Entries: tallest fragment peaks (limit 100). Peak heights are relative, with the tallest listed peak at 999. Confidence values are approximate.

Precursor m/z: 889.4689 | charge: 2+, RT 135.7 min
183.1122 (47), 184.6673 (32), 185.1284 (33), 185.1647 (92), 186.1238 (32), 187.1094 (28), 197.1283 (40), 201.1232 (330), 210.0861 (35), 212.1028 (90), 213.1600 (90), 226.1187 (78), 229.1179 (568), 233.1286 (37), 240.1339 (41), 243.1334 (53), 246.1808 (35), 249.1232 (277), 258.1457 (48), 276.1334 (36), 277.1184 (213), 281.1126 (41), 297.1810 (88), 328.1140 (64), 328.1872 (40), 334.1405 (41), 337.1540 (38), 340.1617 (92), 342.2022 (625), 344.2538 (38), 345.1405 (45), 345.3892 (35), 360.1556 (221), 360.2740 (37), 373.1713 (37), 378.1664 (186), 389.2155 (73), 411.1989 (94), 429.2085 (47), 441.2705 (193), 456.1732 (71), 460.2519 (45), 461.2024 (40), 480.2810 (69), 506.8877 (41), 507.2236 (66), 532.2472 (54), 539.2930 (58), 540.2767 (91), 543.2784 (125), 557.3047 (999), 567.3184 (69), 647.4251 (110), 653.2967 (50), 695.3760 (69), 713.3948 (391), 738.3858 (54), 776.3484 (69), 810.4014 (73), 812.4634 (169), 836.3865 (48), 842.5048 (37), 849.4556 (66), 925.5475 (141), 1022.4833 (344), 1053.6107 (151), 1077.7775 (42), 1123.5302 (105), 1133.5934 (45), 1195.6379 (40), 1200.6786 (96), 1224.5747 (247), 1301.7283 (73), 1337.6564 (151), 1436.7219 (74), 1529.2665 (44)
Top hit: DILVITTPDDQSSFVK
Probability: 99%
Runners-up: -
PTMs: none
Calculated monoisotopic mass: 1776.9145 Da
Mass error: +4.9 ppm
Share of listed intensity explained: 36%
Backbone bonds with an ion: 11 of 15
Organism: Chlorobaculum tepidum
Residues whose order the peaks leave open: D1-I2, P8-D9, S13-F14, V15-K16
Interpreted peaks: 342.2022 [b3] | 229.1179 [b2] | 1022.4833 [y9] | 201.1232 [a2] | 1224.5747 [y11] | 441.2705 [b4] | 1337.6564 [y12] | 1123.5302 [y10] | 1436.7219 [y13] | 810.4014 [y7] | 456.1732 [internal-PDDQ] | 567.3184 [y5] | 480.2810 [y4] | 695.3760 [y6] | 328.1140 [internal-PDD] | 246.1808 [y2]

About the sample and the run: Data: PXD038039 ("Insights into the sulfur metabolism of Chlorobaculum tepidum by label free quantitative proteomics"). Organism(s): Chlorobaculum tepidum TLS. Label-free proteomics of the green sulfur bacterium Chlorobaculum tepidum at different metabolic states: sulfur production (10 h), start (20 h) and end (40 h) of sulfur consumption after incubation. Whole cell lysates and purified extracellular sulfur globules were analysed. Protease used: trypsin. Fragmentation technique: HCD.